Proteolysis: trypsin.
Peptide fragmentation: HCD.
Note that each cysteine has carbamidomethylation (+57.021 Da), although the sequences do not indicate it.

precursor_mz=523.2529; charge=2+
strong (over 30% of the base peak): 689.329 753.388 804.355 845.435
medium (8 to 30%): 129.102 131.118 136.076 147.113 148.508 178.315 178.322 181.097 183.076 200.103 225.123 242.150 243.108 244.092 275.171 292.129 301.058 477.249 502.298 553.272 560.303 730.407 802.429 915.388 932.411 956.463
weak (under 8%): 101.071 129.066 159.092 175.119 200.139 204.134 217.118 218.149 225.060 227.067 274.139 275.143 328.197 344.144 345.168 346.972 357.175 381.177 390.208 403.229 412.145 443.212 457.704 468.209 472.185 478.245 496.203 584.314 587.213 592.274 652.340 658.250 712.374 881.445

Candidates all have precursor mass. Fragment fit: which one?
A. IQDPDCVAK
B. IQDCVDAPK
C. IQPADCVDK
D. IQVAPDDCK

Answer: A
Per candidate, the matched b and y ions number 10 for A, 7 for B, 4 for C and 4 for D.

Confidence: 0.99
Peak labels: 147.11: y1, 218.15: y2, 477.25: y4, 592.27: y5, 689.33: y6, 345.17: y6(2+), 804.36: y7, 932.41: y8, 242.15: b2, 357.18: b3, 129.10: y1-H2O, 200.14: y2-H2O, 915.39: y8-NH3, 457.70: y8-H2O(2+), 225.12: b2-NH3, 472.19: PDCV internal, 101.07: immonium Q